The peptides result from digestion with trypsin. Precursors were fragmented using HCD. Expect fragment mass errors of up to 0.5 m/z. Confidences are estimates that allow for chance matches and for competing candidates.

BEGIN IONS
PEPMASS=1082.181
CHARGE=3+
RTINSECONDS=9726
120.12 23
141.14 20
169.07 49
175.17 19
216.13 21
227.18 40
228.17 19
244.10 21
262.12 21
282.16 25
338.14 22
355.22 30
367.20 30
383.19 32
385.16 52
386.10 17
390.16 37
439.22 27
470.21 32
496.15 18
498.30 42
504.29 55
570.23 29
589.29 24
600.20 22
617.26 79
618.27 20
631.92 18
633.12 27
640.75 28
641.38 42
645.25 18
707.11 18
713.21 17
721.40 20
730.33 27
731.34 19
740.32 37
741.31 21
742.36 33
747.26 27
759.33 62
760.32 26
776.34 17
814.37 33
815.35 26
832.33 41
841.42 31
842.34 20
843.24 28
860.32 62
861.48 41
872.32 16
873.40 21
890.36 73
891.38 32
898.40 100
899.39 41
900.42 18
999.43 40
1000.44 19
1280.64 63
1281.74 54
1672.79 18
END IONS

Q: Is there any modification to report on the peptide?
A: Nope.

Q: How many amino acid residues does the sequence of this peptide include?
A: It has 29 residues.

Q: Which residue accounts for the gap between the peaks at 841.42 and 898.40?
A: The residue mass of glycine (G) is 57.02, which matches the gap of 56.98.

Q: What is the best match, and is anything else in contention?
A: {"NEPEYNISQPGTEIFNMPAITGTGLMTYR": "almost certain"}

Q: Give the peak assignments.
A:
120.12,immonium F
175.17,y1
216.13,a2
244.10,b2
338.14,y2
439.22,y3
470.21,b4
570.23,y4
633.12,b5
640.75,y12++
730.33,b13++ or b6-NH3
740.32,y6
741.31,y6 M+1
747.26,b6
832.33,a7
841.42,y7
843.24,b7-NH3
860.32,b7 or b15++
898.40,y8
899.39,y8 M+1
999.43,y9
1000.44,y9 M+1
1280.64,y12
1672.79,y15

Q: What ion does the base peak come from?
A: The peak at m/z 898.40 comes from y8, that is, the last 8 residues (GTGLMTYR), charge 1+.